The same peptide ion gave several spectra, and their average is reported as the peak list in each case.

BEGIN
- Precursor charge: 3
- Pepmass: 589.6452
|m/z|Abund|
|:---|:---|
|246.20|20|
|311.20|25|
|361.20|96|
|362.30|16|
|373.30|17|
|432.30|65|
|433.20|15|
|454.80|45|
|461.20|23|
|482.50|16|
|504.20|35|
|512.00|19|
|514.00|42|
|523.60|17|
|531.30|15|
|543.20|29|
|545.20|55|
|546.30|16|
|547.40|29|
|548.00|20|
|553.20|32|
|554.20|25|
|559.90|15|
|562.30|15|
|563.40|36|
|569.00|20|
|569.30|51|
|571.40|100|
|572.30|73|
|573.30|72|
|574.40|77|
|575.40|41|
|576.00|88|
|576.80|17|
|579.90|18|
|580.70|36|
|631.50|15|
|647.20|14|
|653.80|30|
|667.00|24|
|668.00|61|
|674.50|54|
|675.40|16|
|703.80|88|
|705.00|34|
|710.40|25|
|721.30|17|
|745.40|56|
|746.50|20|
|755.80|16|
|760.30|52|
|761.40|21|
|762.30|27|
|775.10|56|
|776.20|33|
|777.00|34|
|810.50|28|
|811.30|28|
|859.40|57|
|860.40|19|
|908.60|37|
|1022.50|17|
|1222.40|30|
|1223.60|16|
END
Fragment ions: 361.20 y3, 703.80 b13++, 574.40 b5, 432.30 y4, 859.40 b8, 745.40 y7, 775.10 y14++, 545.20 y5, 674.50 y6, 760.30 b7, 454.80 y8++, 908.60 y8, 504.20 y9++, 1222.40 b11, 653.80 y12++, 547.40 b10++, 811.30 b15++, 710.40 y13++, 461.20 b4, 246.20 y2, 569.00 y10++, 746.50 y7 iso1, 512.00 b9++, 860.40 b8 iso1, 1022.50 b9, 373.30 y7++, 1223.60 b11 iso1, 362.30 y3 iso1, 546.30 y5 iso1, 675.40 y6 iso1, 433.20 y4 iso1, 631.50 b6, 559.90 y10-H2O++
Peptide matches: {"AFELLGEVYAELADVK": "99%"}
Theoretical neutral mass: 1765.9138 Da
Source protein: Probable assembly chaperone of rpl4 (SPBC16D10.01c, Q1MTN8)
Position in protein: 41-56
Protein's organism: Schizosaccharomyces pombe

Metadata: Organism(s): Schizosaccharomyces pombe. Fragmentation = CID. Fragments were measured at unit resolution, so match them within 0.5 m/z.